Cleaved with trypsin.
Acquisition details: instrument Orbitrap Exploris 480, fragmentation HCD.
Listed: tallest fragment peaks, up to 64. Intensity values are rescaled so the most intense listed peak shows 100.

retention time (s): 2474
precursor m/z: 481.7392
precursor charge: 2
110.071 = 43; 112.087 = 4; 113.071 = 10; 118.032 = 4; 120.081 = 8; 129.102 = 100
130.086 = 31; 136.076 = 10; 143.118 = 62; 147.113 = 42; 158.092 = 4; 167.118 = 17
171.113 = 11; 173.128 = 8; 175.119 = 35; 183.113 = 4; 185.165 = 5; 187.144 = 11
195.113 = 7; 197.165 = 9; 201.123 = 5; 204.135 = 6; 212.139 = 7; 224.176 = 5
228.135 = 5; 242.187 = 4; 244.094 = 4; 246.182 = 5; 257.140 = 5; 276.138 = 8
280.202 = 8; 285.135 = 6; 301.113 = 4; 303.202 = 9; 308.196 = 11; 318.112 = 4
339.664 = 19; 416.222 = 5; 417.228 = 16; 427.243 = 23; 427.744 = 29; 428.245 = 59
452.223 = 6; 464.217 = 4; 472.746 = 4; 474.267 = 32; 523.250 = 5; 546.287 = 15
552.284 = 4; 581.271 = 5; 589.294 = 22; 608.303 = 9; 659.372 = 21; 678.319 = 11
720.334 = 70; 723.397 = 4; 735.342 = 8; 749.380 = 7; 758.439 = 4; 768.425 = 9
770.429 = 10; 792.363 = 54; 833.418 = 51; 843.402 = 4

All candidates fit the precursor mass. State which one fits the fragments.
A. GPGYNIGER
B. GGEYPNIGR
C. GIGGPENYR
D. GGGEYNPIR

Option C, GIGGPENYR. b and y ions with a match: 2 for A, 2 for B, 9 for C and 2 for D.

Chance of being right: 99%
Peak identities: [(112.087, "imm R-17"), (136.076, "imm Y"), (143.118, "a2"), (158.092, "y1-17"), (171.113, "b2"), (175.119, "y1"), (228.135, "b3"), (339.664, "y5^2+"), (452.223, "y3"), (581.271, "y4"), (678.319, "y5"), (735.342, "y6"), (792.363, "y7")]
Probable co-eluting peptide: KLMDAVER [z=2] - b2 242.187, y4 474.267, y5 589.294, y6 720.334, y7 833.418